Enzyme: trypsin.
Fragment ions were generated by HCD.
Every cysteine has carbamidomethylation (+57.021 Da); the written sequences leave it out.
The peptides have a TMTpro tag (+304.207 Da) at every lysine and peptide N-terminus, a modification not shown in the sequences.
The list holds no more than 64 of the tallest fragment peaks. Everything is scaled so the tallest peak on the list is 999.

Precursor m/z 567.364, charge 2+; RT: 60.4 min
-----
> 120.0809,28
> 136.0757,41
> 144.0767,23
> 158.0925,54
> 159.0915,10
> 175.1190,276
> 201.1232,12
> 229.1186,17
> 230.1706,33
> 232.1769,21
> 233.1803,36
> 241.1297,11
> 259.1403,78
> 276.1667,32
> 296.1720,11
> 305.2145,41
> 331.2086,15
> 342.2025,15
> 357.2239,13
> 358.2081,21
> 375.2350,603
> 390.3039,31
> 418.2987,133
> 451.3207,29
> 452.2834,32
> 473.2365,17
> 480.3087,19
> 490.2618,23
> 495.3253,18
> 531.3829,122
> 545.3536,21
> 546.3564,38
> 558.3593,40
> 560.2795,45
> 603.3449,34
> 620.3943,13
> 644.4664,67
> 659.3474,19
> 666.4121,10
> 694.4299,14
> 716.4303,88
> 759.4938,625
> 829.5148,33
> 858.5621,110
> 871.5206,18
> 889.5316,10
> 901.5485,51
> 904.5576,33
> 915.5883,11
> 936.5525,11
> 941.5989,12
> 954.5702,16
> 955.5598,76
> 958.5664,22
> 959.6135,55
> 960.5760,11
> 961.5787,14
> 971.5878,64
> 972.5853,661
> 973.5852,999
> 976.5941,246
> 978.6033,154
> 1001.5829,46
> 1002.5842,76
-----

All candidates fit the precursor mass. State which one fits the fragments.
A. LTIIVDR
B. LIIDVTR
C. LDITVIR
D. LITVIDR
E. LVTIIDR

Option B: LIIDVTR.

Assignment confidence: almost certain
Identified fragments: 175.12 y1, 276.17 y2, 375.24 y3, 490.26 y4, 603.34 y5, 716.43 y6, 418.30 b1, 531.38 b2, 644.47 b3, 759.49 b4, 858.56 b5, 959.61 b6, 158.09 y1-NH3, 259.14 y2-NH3, 357.22 y3-H2O, 358.21 y3-NH3, 473.24 y4-NH3, 941.60 b6-H2O, 390.30 a1, 558.36 prec-H2O²⁺, 201.12 internal VT, 229.12 internal ID, 342.20 internal IID, 305.21 intact tag